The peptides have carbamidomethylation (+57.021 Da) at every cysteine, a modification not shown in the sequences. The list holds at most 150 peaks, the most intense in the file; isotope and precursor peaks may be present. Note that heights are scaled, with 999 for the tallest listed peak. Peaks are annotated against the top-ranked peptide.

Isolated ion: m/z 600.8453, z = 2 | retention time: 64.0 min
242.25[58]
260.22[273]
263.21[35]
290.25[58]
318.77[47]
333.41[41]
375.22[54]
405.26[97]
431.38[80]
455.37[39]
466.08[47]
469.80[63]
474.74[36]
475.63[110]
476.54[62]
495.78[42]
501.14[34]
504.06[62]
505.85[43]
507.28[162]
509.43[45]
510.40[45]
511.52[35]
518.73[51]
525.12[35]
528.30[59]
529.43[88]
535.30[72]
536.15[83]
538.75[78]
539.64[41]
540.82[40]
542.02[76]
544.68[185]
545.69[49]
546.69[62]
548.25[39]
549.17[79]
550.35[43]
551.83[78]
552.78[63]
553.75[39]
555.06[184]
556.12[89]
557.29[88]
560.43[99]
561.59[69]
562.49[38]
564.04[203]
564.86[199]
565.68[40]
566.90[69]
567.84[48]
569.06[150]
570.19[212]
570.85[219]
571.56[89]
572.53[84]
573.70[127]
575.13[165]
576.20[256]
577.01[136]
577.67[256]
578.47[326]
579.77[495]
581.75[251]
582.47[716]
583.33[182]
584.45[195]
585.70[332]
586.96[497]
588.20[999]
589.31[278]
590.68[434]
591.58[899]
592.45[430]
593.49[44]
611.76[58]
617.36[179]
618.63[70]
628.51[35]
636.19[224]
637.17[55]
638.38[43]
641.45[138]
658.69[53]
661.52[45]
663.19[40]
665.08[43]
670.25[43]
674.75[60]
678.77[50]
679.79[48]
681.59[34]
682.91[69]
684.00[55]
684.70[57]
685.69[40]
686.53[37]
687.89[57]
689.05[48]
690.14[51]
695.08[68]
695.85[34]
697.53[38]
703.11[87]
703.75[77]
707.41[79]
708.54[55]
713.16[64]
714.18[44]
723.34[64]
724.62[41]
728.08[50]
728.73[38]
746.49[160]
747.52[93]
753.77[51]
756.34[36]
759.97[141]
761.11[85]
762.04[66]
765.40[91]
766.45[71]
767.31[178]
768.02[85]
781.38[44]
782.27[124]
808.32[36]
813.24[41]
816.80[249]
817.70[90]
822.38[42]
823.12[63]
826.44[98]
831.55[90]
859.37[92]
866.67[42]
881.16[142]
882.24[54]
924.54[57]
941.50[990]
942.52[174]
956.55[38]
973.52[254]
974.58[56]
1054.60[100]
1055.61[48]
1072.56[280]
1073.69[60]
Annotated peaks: 260.22 y2 +LK, 375.22 y3 +D, 617.36 y5 +LE, 746.49 y6 +E, 859.37 y7 +I, 973.52 y8 +N, 1072.56 y9 +V, 455.37 b4, 584.45 b5 +E, 697.53 b6 +L, 826.44 b7 +E, 941.50 b8 +D, 1054.60 b9 +L, 591.58 parent-H2O^2, 747.52 y6 13C, 942.52 b8 13C, 974.58 y8 13C, 1073.69 y9 13C
Interpretation: KVNIELEDLK
Estimated confidence: 0.99
Intensity explained: 22%
Backbone bonds with an ion: 9 of 9
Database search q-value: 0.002
Protein's organism: Saccharomyces cerevisiae
Precursor neutral mass: 1199.676 Da
Order not fixed by the main ion series: none

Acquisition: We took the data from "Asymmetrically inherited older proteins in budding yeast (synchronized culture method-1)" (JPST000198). Sample organism: Saccharomyces cerevisiae. The sample: material: daughter cells; treatment: alpha-factor synchronization; time: one cell cycle after G1 release; fraction: fraction 6. Digest: trypsin. Mass spectrometer: LTQ Orbitrap. Fragment m/z values are accurate only to about 0.5.